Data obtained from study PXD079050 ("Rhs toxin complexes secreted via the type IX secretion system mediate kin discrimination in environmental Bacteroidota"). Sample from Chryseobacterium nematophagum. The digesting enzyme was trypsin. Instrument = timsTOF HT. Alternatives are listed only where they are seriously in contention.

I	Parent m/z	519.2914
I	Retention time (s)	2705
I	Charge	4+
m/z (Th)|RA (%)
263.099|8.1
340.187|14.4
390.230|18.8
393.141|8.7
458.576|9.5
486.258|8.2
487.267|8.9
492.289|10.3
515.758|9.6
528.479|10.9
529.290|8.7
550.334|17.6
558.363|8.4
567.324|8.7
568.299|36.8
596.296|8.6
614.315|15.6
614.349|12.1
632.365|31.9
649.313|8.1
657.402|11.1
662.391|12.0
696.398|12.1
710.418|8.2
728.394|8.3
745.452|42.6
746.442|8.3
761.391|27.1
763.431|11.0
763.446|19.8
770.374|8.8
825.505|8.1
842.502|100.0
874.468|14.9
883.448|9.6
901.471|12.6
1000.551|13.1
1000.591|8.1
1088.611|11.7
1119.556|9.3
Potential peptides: unassigned
Precursor neutral mass: 2073.136 Da